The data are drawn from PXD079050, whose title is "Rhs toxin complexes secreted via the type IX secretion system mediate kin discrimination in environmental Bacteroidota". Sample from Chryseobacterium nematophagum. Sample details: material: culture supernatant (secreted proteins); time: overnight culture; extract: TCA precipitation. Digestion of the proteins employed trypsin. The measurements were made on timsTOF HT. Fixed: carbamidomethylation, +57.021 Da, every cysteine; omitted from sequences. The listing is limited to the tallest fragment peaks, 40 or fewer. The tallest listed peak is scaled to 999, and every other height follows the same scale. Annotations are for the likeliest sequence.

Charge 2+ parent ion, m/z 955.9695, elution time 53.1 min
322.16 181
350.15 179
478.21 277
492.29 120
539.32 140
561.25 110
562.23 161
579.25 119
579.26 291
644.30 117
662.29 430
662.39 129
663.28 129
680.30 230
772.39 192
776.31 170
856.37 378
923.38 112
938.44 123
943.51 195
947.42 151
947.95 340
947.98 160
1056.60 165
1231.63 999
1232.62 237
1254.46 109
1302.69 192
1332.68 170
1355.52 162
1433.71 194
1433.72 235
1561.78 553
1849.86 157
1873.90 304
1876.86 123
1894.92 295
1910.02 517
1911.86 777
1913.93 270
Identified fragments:
* 492.29 = y4
* 662.39 = y6 +AV
* 1231.63 = y11
* 1332.68 = y12 +T
* 1433.72 = y13 +T
* 1561.78 = y14 +Q
* 350.15 = b2 +WY
* 478.21 = b3 +Q
* 579.26 = b4 +T
* 680.30 = b5 +T
* 772.39 = y14-H2O++
* 561.25 = b4-H2O
* 562.23 = b4-NH3
* 662.29 = b5-H2O
* 663.28 = b5-NH3
* 322.16 = a2
Candidate: WYQTTPDN[+0.9840]LEAVMTLK
Certainty: 0.85
Also possible: nothing close
Mods: deamidation on N8
Elemental formula: C86H131N19O28S
Theoretical neutral mass: 1909.9132 Da
Cleavages seen: 6 of 15
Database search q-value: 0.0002
Observed mass: 1909.924 Da
Order taken from the database: W1-Y2, P6-E10, A11-V12, M13-K16